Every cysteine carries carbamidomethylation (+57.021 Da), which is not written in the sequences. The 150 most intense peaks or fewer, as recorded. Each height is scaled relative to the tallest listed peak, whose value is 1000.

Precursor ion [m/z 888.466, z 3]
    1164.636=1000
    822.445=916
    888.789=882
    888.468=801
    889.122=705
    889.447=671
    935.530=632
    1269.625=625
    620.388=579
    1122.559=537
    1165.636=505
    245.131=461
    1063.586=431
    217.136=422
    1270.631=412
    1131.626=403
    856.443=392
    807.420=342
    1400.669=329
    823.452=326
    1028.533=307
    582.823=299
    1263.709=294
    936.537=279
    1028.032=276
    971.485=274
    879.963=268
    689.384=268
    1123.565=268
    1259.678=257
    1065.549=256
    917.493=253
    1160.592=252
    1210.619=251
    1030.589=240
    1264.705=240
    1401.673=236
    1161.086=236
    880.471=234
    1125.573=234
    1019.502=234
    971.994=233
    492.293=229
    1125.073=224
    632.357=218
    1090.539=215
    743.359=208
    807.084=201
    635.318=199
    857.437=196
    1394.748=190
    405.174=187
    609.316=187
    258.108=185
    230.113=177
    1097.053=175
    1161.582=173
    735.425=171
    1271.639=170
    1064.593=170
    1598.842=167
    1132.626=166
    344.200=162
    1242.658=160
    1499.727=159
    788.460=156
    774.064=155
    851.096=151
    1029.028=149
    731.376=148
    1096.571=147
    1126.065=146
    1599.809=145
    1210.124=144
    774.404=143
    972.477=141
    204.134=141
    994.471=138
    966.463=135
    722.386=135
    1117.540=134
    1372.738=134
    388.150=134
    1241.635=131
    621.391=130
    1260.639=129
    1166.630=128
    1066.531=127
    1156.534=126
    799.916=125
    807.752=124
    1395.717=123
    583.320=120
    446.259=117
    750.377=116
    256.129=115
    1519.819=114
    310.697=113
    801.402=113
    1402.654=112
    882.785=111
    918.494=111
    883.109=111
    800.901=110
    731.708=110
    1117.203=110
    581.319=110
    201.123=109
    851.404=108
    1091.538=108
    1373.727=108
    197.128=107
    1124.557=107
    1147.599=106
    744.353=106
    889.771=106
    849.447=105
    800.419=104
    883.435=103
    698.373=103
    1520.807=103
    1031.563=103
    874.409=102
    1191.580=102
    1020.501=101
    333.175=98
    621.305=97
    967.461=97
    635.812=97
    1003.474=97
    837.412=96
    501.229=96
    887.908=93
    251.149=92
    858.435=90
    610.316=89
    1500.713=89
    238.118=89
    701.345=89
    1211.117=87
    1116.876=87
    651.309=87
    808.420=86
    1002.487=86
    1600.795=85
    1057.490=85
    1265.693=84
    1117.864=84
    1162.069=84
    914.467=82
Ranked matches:
1. IMVAGHLDEVGFMVTQISDKGFLR, probability 90%
Cleavages seen: 17 of 23
Source protein: YsdC (BATR1942_12190, A0ABN3ZCD1)
Residues: 63-86
Precursor neutral mass: 2662.376 Da
Stretches of unproven order: I1-M2, D8-E9, S18-D19, G21-R24
Identified fragments:
201.123 internal VT
217.136 a2
230.113 internal TQ
245.131 b2
251.149 internal HL
310.697 y5++
344.200 b3
492.293 y4
581.319 a6
582.823 y10++
583.320 y10++ 13C
609.316 b6
610.316 b6 13C
620.388 y5
621.391 y5 13C
632.357 y11++
635.318 b12++
750.377 b14++
774.064 y21+++
774.404 y21+++ 13C
799.916 y14++
800.419 y14++ 13C
800.901 b15++
801.402 b15++ 13C
807.084 y22+++
807.420 y22+++ 13C
807.752 y22+++ 13C2
822.445 y7
823.452 y7 13C
849.447 y15++
935.530 y8
936.537 y8 13C
966.463 b9
967.461 b9 13C
971.485 y17++
971.994 y17++ 13C
1028.032 y18++
1028.533 y18++ 13C
1029.028 y18++ 13C2
1063.586 y9
1064.593 y9 13C
1065.549 b10
1096.571 y19++
1122.559 b11
1123.565 b11 13C
1125.073 y20++
1125.573 y20++ 13C
1126.065 y20++ 13C2
1147.599 y10-NH3
1160.592 y21++
1161.086 y21++ 13C
1161.582 y21++ 13C2
1164.636 y10
1165.636 y10 13C
1166.630 y10 13C2
1210.124 y22++
1210.619 y22++ 13C
1211.117 y22++ 13C2
1241.635 a12
1263.709 y11
1264.705 y11 13C
1269.625 b12
1270.631 b12 13C
1271.639 b12 13C2
1394.748 y12
1400.669 b13
1401.673 b13 13C
1499.727 b14
1598.842 y14

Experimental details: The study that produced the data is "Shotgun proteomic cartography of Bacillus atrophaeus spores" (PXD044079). The analysed material came from Bacillus atrophaeus ATCC 9372. Recorded for this sample: strain: ATCC 9372; material: spores; extract: SDS-PAGE single band, trypsin digest. The protease here was trypsin. Spectra from Q Exactive HF.